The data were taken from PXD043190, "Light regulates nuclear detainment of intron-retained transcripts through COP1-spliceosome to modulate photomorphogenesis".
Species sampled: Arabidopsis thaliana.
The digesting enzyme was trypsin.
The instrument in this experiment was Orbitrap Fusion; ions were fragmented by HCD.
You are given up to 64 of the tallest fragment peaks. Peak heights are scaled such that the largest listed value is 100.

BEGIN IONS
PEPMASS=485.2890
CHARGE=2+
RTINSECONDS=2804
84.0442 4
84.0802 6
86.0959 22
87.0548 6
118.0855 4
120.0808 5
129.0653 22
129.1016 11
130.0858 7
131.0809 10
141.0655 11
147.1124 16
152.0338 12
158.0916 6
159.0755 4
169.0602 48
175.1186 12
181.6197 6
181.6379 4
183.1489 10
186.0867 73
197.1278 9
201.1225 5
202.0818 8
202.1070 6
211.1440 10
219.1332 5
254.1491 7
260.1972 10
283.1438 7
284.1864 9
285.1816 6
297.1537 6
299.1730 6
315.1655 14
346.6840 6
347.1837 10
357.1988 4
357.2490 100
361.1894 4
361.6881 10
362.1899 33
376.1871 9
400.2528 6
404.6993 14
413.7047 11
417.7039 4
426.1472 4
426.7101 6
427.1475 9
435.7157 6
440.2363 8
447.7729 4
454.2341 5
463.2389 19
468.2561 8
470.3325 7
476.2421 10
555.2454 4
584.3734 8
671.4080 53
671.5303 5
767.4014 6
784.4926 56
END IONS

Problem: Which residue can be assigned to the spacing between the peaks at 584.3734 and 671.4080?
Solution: They sit 87.0346 apart, and that matches serine (S) (residue mass 87.0320).

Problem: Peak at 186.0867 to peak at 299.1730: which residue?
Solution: The gap equals 113.0863 and corresponds to leucine or isoleucine (L/I), which has a residue mass of 113.0841.

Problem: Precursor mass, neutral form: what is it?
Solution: Subtract 1.00728 from the m/z and multiply the result by 2: 968.563 Da.

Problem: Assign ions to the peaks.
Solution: imm Q-NH3 84.0442, imm K-NH3 84.0802, imm L/I 86.0959, imm N 87.0548, y1-H2O 129.1016, y1-NH3 130.0858, y1 147.1124, a2 158.0916, b2-NH3 169.0602, IP-CO internal 183.1489, b2 186.0867, LS internal 201.1225, SN internal 202.0818, IP internal 211.1440, y2 260.1972, LSN-H2O internal 297.1537, b3 299.1730, LSN internal 315.1655, y3 357.2490, y8-H2O^2 447.7729, y4 470.3325, y5 584.3734, y6 671.4080, y7 784.4926

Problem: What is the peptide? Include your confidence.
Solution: GQLSNIPLK
Estimated confidence: 0.99

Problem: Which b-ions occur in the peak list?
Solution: b2 and b3.

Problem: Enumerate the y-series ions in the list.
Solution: y1, y2, y3, y4, y5, y6 and y7.

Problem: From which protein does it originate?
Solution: Alpha-amylase 3, chloroplastic (AMY3, Q94A41), residues 234 to 242; number of other genes with the same peptide: 1.